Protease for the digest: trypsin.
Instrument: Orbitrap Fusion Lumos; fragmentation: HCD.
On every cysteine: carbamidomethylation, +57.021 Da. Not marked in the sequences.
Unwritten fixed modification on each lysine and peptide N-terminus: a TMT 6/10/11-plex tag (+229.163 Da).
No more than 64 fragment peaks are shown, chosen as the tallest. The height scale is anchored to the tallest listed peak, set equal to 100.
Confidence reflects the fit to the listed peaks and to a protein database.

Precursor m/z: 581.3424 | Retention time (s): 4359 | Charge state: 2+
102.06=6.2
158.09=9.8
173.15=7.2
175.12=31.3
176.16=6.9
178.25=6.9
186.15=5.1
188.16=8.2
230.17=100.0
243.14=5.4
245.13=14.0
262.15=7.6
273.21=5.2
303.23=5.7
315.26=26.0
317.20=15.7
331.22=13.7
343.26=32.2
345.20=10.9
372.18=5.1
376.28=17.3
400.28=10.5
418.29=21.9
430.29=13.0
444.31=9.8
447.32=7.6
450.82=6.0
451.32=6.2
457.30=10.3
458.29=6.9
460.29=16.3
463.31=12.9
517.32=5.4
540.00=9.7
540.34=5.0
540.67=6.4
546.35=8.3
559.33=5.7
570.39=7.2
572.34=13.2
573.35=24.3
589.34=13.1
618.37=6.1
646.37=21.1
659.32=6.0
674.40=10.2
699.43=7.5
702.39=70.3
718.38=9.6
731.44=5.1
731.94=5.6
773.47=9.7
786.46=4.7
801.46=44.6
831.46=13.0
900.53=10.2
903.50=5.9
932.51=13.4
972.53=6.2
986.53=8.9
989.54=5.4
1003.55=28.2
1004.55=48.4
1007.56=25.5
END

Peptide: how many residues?
The peptide is 8 residues long.

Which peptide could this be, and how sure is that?
TLEEVVSR
Confidence: 99%
Alternatives: none close

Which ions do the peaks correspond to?
imm E = 102.06, y1-NH3 = 158.09, y1 = 175.12, tag ion = 230.17, y2-NH3 = 245.13, y2 = 262.15, a1 = 303.23, b1 = 331.22, int LEE = 372.18, b2 = 444.31, y4 = 460.29, parent-H2O^2 = 572.34, b3 = 573.35, y5 = 589.34, a4 = 674.40, b4 = 702.39, y6 = 718.38, a5 = 773.47, b5 = 801.46, y7 = 831.46, b6 = 900.53

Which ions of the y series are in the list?
y1, y2, y4, y5, y6 and y7.

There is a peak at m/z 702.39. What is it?
The ion b4 accounts for m/z 702.39: the first 4 residues (TLEE), charge 1+.